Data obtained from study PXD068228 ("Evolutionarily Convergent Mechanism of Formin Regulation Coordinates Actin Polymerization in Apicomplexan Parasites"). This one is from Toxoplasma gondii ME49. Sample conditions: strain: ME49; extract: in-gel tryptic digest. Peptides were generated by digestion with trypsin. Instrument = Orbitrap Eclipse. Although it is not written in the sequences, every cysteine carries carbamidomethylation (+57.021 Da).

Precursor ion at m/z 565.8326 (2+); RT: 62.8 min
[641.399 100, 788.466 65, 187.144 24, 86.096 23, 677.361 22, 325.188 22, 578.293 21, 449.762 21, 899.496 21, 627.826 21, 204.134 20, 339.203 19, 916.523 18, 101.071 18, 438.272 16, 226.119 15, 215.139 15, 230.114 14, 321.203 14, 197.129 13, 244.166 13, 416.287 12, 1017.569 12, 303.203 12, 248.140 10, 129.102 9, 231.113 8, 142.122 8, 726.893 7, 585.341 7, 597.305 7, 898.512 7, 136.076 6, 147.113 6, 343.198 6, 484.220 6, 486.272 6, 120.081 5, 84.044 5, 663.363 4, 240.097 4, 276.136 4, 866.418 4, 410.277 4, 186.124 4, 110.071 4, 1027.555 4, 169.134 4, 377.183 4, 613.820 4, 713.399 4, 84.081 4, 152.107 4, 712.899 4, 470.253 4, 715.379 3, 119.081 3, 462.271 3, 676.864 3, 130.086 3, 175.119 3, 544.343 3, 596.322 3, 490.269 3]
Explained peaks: 147.11 is y(1) | 204.13 is y(2) | 303.20 is y(3) | 416.29 is y(4) | 544.34 is y(5) | 641.40 is y(6) | 321.20 is y(6)++ | 788.47 is y(7) | 916.52 is y(8) | 1017.57 is y(9) | 215.14 is b(2) | 343.20 is b(3) | 490.27 is b(4) | 715.38 is b(6) | 129.10 is y(1)-H2O | 130.09 is y(1)-NH3 | 186.12 is y(2)-H2O | 899.50 is y(8)-NH3 | 197.13 is b(2)-H2O | 325.19 is b(3)-H2O | 187.14 is a(2) | 462.27 is a(4) | 226.12 is int PQ | 230.11 is int TQ | 248.14 is int QF-CO | 276.14 is int QF | 339.20 is int PQL | 377.18 is int TQF | 438.27 is int PQLV | 486.27 is int FPQL | 84.04 is imm. Q-NH3 | 84.08 is imm. K-NH3 | 86.10 is imm. L/I | 101.07 is imm. Q | 120.08 is imm. F
Plausible peptides:
#1 LTQFPQLVGK, 99%
Calculated mass: 1129.6495 Da
Matched intensity: 71%
From protein: Thioredoxin domain-containing protein (TGME49_204480, S8F2N8)
Taxon: Toxoplasma gondii
Observed mass: 1129.651 Da
Order not shown by the fragments: none